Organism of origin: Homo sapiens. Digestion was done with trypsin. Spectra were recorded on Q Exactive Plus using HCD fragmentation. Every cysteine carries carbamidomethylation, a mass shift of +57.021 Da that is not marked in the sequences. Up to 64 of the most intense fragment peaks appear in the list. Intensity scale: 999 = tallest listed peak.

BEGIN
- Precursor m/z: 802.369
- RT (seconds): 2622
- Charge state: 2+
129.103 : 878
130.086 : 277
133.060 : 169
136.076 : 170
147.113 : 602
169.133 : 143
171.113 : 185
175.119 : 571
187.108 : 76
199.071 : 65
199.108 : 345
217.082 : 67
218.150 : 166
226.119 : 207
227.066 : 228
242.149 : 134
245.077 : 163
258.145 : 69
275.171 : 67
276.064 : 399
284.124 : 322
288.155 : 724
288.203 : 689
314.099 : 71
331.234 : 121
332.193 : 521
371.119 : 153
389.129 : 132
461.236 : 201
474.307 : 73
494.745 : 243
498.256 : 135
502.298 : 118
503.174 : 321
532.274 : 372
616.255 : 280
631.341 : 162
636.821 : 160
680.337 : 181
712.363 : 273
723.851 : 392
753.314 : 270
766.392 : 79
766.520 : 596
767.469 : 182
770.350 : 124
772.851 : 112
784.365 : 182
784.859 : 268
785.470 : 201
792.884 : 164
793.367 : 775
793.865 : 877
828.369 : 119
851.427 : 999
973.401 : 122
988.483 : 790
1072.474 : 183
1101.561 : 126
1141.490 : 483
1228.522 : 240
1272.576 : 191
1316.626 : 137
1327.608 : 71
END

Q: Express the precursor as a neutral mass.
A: 1602.723 Da, found by subtracting 1.00728 from the m/z and multiplying the difference by 2.

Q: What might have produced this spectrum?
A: [Acetyl]-DSSGNLHGYVAEGGAK, 0.85

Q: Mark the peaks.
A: y1-H2O (129.103); y1-NH3 (130.086); imm(Y) (136.076); y1 (147.113); internal VA (171.113); a2 (217.082); y2 (218.150); b2-H2O (227.066); b2 (245.077); y3-NH3 (258.145); y3 (275.171); b3-H2O (314.099); y4 (332.193); b4-H2O (371.119); b4 (389.129); y5 (461.236); y10++ (494.745); b5 (503.174); y6 (532.274); b6 (616.255); y7 (631.341); y13++ (636.821); y14++ (680.337); y15++ (723.851); b7 (753.314); prec-H2O++ (793.367); prec-NH3++ (793.865); y9 (851.427); b9 (973.401); y10 (988.483); b10 (1072.474); y11 (1101.561)